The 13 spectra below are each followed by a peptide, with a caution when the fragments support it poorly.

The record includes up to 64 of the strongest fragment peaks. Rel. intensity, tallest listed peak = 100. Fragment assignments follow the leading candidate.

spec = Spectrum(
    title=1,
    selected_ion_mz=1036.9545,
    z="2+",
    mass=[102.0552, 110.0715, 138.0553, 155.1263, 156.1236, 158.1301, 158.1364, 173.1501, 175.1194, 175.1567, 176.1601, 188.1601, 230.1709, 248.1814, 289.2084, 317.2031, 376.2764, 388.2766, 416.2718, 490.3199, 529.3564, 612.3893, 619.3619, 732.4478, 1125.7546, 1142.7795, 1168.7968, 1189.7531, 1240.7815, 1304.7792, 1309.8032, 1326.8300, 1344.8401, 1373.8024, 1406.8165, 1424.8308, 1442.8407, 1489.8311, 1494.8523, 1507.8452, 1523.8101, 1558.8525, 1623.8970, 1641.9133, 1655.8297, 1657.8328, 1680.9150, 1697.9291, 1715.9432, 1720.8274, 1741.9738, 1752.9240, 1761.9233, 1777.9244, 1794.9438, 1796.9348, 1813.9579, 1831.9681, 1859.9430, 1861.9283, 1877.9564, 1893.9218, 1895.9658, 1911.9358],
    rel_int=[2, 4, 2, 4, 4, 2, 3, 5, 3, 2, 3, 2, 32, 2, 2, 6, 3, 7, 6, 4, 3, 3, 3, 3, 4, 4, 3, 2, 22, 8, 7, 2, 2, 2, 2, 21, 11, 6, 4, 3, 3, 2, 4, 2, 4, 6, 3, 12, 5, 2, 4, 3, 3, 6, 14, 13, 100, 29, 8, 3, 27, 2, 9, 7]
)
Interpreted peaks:
102.0552 imm. E
230.1709 cleaved tag
289.2084 a1
317.2031 b1
388.2766 a2
416.2718 b2
529.3564 b3
612.3893 b4-CH4SO
1125.7546 b6-CH4SO
1189.7531 b6
1240.7815 b7-CH4SO
1304.7792 b7
1373.8024 b8-H3PO4
1655.8297 b10-H3PO4
Leading candidate: (+229.16)-SVLM(+15.99)K(+229.16)RDS(+79.97)DS(+79.97)EGD (probable)
Matched intensity: 22% | Backbone bonds with an ion: 5 of 12 | Protein's organism: Homo sapiens | Residues the ladder does not order: M4-R6, S8-D13

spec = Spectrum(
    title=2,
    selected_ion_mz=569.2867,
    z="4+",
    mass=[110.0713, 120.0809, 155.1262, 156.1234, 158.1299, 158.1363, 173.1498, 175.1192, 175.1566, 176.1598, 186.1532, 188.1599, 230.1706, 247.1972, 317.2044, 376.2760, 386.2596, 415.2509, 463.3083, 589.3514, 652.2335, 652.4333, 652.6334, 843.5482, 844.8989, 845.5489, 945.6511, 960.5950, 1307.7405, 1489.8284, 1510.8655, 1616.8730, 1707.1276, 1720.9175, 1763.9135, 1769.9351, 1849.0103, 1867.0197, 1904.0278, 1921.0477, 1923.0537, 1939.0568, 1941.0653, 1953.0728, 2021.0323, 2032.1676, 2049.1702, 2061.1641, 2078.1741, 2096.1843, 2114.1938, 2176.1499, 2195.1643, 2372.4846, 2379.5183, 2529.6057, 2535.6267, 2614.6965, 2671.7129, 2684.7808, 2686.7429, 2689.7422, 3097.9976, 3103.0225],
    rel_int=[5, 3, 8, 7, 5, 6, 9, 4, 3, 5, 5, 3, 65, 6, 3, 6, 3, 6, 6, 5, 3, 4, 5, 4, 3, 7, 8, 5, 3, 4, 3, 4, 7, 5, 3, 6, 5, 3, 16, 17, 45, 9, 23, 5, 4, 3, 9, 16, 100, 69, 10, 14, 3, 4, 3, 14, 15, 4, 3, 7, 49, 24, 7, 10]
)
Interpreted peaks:
120.0809 imm. F
230.1706 cleaved tag
317.2044 b1
376.2760 y1
463.3083 y2
589.3514 y4-H3PO4
1489.8284 b10-H3PO4
Leading candidate: (+229.16)-SGFNS(+79.97)K(+229.16)SGQRGS(+79.97)SK(+229.16) (uncertain); else (+229.16)-SGFNSK(+229.16)S(+79.97)GQRGS(+79.97)SK(+229.16) (outside chance); else (+229.16)-SGFNS(+79.97)K(+229.16)S(+79.97)GQRGSSK(+229.16) (outside chance)
Same sequence; the site is what is uncertain.

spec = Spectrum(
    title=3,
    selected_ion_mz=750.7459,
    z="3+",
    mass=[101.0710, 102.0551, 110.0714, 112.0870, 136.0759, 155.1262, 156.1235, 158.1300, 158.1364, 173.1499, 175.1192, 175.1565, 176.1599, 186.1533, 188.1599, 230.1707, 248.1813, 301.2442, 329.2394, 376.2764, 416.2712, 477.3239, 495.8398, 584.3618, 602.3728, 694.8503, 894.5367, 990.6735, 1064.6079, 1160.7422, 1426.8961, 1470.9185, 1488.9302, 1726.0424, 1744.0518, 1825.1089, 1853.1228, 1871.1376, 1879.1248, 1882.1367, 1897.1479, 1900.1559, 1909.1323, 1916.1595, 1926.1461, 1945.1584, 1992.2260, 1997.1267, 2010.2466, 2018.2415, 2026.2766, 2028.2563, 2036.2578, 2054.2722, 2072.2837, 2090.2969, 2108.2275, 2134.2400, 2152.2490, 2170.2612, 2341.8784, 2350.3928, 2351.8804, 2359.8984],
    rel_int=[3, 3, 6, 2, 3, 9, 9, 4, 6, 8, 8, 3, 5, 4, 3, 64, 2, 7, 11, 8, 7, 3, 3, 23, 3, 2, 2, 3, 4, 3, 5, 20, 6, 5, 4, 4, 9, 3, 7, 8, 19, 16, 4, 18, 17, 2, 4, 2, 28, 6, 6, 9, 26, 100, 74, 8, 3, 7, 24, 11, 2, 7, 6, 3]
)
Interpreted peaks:
112.0870 imm. R-NH3
230.1707 cleaved tag
301.2442 a1
329.2394 b1
376.2764 y1
416.2712 b2
477.3239 y2
495.8398 y5^2+
584.3618 b4-H3PO4
894.5367 b7-H3PO4
990.6735 y5
1160.7422 y7-H3PO4
1470.9185 y10-H3PO4
Leading candidate: (+229.16)-VSVS(+79.97)PGRTS(+79.97)GK(+229.16)VTK(+229.16) (favoured); else (+229.16)-VSVS(+79.97)PGRT(+79.97)SGK(+229.16)VTK(+229.16) (outside chance)
Same sequence; the site is what is uncertain.
Protein's organism: Homo sapiens

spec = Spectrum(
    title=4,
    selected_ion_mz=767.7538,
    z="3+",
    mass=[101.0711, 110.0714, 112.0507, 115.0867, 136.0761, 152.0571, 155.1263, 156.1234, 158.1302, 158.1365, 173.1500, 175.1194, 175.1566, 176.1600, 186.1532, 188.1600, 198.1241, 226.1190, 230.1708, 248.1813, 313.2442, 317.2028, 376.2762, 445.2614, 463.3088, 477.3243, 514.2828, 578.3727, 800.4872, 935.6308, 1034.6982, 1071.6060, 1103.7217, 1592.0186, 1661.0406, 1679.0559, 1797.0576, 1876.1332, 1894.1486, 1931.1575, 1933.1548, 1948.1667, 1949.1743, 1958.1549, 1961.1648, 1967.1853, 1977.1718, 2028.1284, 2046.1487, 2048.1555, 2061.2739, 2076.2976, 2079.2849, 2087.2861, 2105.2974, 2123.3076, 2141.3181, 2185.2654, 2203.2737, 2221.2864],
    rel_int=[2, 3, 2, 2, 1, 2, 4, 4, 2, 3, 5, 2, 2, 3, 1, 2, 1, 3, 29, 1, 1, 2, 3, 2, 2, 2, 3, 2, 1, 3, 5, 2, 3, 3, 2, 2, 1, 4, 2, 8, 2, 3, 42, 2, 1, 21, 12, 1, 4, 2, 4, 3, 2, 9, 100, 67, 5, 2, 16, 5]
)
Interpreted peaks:
101.0711 imm. Q
230.1708 cleaved tag
317.2028 b1
376.2762 y1
445.2614 b2
477.3243 y2
514.2828 b3-H3PO4
578.3727 y3
935.6308 y4
1034.6982 y5
1103.7217 y6-H3PO4
1592.0186 y8-H3PO4
Leading candidate: (+229.16)-SQS(+79.97)MK(+229.16)S(+79.97)VK(+229.16)TTK(+229.16) (probable)
Matched intensity: 14% | Backbone bonds with an ion: 7 of 10 | Protein's organism: Homo sapiens | Residues the ladder does not order: S3-S6

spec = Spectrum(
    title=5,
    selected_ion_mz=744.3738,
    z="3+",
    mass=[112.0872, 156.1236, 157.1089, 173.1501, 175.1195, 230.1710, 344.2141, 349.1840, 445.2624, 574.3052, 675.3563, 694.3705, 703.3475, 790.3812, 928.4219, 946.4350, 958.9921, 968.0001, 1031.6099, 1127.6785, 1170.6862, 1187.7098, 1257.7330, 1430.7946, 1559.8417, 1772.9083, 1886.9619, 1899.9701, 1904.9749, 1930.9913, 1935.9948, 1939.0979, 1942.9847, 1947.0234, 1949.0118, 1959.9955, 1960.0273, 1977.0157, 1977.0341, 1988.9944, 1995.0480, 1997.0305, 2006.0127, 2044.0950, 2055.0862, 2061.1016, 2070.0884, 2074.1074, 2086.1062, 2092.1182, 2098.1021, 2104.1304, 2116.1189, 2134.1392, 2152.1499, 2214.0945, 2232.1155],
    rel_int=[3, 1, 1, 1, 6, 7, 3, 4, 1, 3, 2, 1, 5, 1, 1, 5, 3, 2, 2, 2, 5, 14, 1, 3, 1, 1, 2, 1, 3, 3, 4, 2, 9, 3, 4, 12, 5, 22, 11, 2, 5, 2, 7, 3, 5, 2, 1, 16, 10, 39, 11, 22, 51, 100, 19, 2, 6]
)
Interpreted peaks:
112.0872 imm. R-NH3
157.1089 y1-H2O
175.1195 y1
230.1710 cleaved tag
344.2141 b1
349.1840 y3
445.2624 b2
574.3052 b3
675.3563 a4
703.3475 b4
790.3812 b5
946.4350 b7-H3PO4
1170.6862 y8-NH3
1187.7098 y8
1430.7946 y11-H3PO4
1559.8417 y12-H3PO4
Leading candidate: (+229.16)-NTEESSS(+79.97)PVRK(+229.16)ESSR (uncertain); else (+229.16)-NTEESS(+79.97)SPVRK(+229.16)ESSR (outside chance)
Same sequence; the site is what is uncertain.
Protein's organism: Homo sapiens

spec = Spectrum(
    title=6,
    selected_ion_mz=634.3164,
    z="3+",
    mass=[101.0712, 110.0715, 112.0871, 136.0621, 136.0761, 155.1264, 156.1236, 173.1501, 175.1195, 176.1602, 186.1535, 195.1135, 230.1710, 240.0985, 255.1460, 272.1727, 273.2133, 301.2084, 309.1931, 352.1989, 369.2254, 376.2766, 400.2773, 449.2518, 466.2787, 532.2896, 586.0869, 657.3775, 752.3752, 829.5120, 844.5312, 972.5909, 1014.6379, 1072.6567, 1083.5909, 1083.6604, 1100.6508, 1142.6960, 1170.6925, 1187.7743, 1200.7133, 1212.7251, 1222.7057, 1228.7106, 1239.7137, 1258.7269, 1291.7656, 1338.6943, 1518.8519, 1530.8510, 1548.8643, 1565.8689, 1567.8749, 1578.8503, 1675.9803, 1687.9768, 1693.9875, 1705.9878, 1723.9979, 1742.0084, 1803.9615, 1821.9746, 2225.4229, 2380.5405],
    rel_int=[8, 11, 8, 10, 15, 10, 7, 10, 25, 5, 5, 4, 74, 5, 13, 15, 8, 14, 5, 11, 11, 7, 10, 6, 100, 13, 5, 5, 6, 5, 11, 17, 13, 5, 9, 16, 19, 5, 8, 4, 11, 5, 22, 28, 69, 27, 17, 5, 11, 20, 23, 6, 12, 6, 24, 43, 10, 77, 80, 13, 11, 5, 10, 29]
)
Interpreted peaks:
101.0712 imm. Q
112.0871 imm. R-NH3
175.1195 y1
230.1710 cleaved tag
255.1460 y2-NH3
272.1727 y2
273.2133 a1
301.2084 b1
352.1989 y3-NH3
369.2254 y3
400.2773 b2
449.2518 y4-NH3
466.2787 y4
657.3775 b4
1014.6379 b5
1083.6604 b6-H3PO4
1170.6925 b7-H3PO4
Leading candidate: (+229.16)-AVQEK(+229.16)S(+79.97)SS(+79.97)PPPR (uncertain); else (+229.16)-AVQEK(+229.16)SS(+79.97)S(+79.97)PPPR (uncertain)
Same sequence; the site is what is uncertain.
Protein's organism: Homo sapiens

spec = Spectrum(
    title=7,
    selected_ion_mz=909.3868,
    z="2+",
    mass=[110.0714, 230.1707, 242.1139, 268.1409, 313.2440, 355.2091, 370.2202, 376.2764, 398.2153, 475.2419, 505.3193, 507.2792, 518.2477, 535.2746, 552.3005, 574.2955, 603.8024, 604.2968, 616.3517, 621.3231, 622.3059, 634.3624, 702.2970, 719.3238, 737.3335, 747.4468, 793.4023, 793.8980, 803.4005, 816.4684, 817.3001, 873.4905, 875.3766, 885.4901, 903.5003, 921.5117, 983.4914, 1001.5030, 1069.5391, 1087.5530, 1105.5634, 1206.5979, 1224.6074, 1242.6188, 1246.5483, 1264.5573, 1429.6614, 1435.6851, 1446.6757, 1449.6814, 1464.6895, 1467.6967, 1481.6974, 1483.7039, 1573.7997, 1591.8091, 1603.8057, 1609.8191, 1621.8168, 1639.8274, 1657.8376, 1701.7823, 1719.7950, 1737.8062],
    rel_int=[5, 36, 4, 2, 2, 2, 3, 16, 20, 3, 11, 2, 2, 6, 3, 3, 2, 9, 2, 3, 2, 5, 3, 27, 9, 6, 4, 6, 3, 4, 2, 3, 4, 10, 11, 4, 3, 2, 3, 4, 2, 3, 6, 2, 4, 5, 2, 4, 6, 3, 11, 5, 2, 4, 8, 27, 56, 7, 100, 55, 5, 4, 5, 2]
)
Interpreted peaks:
110.0714 imm. H
230.1707 cleaved tag
242.1139 b2
370.2202 a3
376.2764 y1
398.2153 b3
505.3193 y2
507.2792 a4
518.2477 b4-NH3
535.2746 b4
604.2968 b5-H3PO4
616.3517 y3-H2O
634.3624 y3
719.3238 b6-H3PO4
747.4468 y4
816.4684 y5-H3PO4
817.3001 b6
903.5003 y6-H3PO4
Leading candidate: (+42.01)-AQRHS(+79.97)DSS(+79.97)LEEK(+229.16) (uncertain); else (+42.01)-AQRHSDS(+79.97)S(+79.97)LEEK(+229.16) (outside chance); else (+42.01)-AQRHS(+79.97)DS(+79.97)SLEEK(+229.16) (outside chance)
Same sequence; the site is what is uncertain.
Protein's organism: Homo sapiens

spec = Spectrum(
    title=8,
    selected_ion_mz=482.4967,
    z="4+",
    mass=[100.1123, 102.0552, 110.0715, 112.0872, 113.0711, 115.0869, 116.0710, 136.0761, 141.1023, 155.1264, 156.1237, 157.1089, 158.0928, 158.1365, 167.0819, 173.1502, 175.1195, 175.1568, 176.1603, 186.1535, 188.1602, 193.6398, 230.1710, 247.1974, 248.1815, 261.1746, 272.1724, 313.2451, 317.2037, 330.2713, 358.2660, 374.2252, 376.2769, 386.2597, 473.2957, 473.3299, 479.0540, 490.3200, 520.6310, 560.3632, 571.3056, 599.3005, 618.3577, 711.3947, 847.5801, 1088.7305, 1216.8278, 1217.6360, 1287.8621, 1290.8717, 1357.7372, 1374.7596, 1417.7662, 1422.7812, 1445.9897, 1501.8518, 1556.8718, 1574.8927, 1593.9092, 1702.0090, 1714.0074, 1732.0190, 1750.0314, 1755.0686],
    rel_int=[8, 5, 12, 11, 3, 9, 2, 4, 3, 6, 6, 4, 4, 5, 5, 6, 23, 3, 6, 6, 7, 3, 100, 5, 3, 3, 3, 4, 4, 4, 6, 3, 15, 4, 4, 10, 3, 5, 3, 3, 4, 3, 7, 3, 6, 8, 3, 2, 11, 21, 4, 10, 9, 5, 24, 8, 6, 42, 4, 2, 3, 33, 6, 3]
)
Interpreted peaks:
102.0552 imm. E
112.0872 imm. R-NH3
230.1710 cleaved tag
317.2037 b1
358.2660 y1-H2O
374.2252 b2
376.2769 y1
473.2957 y2-NH3
490.3200 y2
847.5801 y3
Leading candidate: (+229.16)-SGS(+79.97)S(+79.97)SERK(+229.16)NK(+229.16) (outside chance); else (+229.16)-SGSS(+79.97)S(+79.97)ERK(+229.16)NK(+229.16) (outside chance); else (+229.16)-SGS(+79.97)SS(+79.97)ERK(+229.16)NK(+229.16) (outside chance)
Same sequence; the site is what is uncertain.
Protein's organism: Homo sapiens

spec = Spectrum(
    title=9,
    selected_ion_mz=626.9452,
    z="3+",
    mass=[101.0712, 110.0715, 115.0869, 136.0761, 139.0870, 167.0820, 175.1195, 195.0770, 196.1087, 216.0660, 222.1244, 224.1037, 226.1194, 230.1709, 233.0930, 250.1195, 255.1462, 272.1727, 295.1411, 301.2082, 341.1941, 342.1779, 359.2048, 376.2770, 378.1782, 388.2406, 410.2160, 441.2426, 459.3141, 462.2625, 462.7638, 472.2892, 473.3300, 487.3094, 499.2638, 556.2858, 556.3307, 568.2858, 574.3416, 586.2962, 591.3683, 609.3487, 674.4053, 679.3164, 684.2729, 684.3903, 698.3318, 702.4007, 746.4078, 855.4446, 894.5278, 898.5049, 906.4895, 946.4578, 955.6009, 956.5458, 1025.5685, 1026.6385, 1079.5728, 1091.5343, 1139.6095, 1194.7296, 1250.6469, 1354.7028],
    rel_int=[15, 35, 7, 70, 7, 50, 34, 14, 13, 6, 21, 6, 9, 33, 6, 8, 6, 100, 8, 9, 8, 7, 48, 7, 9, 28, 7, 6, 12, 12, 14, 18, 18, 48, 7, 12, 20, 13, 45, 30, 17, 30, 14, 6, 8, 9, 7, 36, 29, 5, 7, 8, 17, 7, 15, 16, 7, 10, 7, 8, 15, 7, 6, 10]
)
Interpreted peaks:
101.0712 imm. Q
175.1195 y1
226.1194 int PQ
230.1709 cleaved tag
255.1462 y2-NH3
272.1727 y2
301.2082 b1
341.1941 y3-H2O
342.1779 y3-NH3
359.2048 y3
388.2406 b2
459.3141 a3
487.3094 b3
499.2638 y5-H3PO4
556.3307 b4-H2O
574.3416 b4
586.2962 y6-H3PO4
674.4053 a5
684.2729 y6
684.3903 b5-H2O
702.4007 b5
Leading candidate: (+229.16)-ASVSQTS(+79.97)PQSAS(+79.97)SPR (uncertain); else (+229.16)-ASVSQTS(+79.97)PQSASS(+79.97)PR (outside chance); else (+229.16)-ASVSQTS(+79.97)PQS(+79.97)ASSPR (outside chance)
Same sequence; the site is what is uncertain.
Protein's organism: Homo sapiens

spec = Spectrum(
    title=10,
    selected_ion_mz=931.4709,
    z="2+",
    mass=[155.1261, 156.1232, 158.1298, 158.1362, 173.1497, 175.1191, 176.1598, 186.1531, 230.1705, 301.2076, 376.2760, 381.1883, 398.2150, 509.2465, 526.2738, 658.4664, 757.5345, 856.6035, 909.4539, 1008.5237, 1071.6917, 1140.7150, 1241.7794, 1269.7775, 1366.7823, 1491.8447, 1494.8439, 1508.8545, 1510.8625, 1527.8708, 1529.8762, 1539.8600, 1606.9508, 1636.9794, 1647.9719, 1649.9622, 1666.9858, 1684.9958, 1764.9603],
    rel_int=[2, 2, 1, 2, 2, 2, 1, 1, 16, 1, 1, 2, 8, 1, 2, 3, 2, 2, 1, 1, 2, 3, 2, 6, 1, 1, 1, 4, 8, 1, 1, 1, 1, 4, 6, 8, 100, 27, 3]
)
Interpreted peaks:
175.1191 y1
230.1705 cleaved tag
301.2076 b1
398.2150 y4-H3PO4
526.2738 y5-H3PO4
658.4664 b2
757.5345 b3
856.6035 b4
1071.6917 b6
1140.7150 b7-H3PO4
Leading candidate: (+229.16)-AK(+229.16)VVSQS(+79.97)QPGS(+79.97)R (probable); else (+229.16)-AK(+229.16)VVS(+79.97)QSQPGS(+79.97)R (outside chance)
Same sequence; the site is what is uncertain.
Matched intensity: 18% | Backbone bonds with an ion: 6 of 11 | Protein's organism: Homo sapiens | Residues the ladder does not order: S5-Q6, S7-S11

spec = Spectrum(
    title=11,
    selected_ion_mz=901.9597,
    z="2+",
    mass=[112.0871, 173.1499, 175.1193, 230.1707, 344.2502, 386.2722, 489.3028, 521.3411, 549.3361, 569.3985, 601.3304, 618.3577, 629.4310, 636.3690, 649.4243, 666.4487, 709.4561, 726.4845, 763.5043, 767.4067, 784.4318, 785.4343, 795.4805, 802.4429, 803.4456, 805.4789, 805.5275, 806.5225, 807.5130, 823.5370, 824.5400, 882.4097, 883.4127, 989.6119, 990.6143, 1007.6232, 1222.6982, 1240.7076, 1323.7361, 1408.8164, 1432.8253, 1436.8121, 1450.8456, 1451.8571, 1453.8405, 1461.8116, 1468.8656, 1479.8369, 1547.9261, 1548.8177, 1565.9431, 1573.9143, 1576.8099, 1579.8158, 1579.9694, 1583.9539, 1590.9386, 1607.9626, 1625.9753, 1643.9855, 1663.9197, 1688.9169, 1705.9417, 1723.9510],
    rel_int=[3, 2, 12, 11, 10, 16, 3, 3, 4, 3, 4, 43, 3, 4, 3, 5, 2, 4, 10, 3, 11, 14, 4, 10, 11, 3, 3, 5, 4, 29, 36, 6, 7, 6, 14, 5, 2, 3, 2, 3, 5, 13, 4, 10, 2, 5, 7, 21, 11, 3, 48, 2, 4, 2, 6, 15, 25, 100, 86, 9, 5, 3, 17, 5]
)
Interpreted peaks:
112.0871 imm. R-NH3
175.1193 y1
230.1707 cleaved tag
386.2722 b1
521.3411 a2
549.3361 b2
618.3577 b3-H3PO4
629.4310 y3
709.4561 y4-NH3
726.4845 y4
823.5370 y5
882.4097 b5-H3PO4
989.6119 y7-H3PO4
Leading candidate: (+229.16)-RYS(+79.97)PS(+79.97)PPPK(+229.16)R (secure)
Matched intensity: 19% | Backbone bonds with an ion: 6 of 9 | Protein's organism: Homo sapiens | Residues the ladder does not order: S3-S5, P8-K9

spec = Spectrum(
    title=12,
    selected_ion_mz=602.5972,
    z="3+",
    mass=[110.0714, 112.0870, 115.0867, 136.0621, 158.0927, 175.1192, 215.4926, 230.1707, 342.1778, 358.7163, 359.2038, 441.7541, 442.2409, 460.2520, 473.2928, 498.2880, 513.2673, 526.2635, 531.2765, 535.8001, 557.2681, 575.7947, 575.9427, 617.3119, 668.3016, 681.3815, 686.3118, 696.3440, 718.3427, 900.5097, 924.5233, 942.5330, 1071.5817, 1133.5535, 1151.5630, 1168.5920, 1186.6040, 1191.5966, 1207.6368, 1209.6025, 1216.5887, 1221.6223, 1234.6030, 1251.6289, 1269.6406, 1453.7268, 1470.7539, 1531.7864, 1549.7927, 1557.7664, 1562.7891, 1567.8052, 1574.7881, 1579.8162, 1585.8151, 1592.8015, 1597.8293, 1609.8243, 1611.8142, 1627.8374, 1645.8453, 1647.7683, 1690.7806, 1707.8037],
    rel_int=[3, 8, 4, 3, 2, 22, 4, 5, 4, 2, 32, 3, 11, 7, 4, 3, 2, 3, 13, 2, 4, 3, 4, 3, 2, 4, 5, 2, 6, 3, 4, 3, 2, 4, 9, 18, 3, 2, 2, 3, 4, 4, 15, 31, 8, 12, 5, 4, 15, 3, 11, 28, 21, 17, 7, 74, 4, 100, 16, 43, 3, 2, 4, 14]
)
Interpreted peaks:
112.0870 imm. R-NH3
158.0927 y1-NH3
175.1192 y1
230.1707 cleaved tag
342.1778 y3-NH3
359.2038 y3
442.2409 y4-H3PO4
498.2880 b2-NH3
557.2681 y5-H3PO4
681.3815 b4-H2O
686.3118 y6-H3PO4
924.5233 b6-H3PO4
1151.5630 b7
1168.5920 b8-H3PO4
Leading candidate: (+229.16)-ERPSS(+79.97)REDT(+79.97)PSR (uncertain); else (+229.16)-ERPS(+79.97)SREDT(+79.97)PSR (outside chance)
Same sequence; the site is what is uncertain.
Protein's organism: Homo sapiens

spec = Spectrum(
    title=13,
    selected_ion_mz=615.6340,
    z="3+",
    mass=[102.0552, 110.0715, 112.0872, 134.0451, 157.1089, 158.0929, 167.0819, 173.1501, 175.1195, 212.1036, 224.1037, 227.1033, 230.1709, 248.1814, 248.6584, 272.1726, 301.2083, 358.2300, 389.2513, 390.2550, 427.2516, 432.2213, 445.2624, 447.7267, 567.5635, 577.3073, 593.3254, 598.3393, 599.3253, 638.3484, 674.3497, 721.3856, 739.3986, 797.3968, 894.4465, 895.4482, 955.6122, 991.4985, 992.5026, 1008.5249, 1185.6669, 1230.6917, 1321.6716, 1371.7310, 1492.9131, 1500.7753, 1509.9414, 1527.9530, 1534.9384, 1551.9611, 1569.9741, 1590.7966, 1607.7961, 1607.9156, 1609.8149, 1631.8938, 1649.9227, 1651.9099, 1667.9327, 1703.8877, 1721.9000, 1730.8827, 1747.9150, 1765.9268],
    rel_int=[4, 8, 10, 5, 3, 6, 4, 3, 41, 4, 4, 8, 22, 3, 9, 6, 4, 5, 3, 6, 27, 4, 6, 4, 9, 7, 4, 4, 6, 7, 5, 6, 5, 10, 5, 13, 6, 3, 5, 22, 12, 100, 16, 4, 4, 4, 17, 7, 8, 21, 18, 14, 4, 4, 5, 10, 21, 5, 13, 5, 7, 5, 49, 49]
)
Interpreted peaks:
102.0552 imm. E
112.0872 imm. R-NH3
157.1089 y1-H2O
158.0929 y1-NH3
175.1195 y1
230.1709 cleaved tag
301.2083 b1
358.2300 b2
427.2516 b3-H2O
432.2213 y3
445.2624 b3
447.7267 y7-NH3^2+
577.3073 int PPPRE
638.3484 b5-H2O
739.3986 b6-H3PO4
797.3968 y6-NH3
894.4465 y7-NH3
991.4985 y8-NH3
1008.5249 y8
Leading candidate: (+229.16)-AGSPNT(+79.97)PPPREQER (uncertain); else (+229.16)-AGS(+79.97)PNTPPPREQER (outside chance)
Same sequence; the site is what is uncertain.
Protein's organism: Homo sapiens

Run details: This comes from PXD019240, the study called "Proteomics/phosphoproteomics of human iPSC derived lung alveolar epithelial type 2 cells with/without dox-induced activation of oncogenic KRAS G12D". Sample species: Homo sapiens. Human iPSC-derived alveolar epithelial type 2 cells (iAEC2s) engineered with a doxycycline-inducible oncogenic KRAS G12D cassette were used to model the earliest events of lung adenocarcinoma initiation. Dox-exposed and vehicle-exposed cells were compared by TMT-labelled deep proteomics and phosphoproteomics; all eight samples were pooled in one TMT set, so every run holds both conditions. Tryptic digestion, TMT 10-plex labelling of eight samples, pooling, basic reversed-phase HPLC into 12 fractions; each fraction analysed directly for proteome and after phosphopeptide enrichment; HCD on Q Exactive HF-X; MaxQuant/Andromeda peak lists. Digest: trypsin. Spectra from Q Exactive HF-X. Peaks come from MaxQuant's processed lists, in which most multiply charged fragments are given as 1+.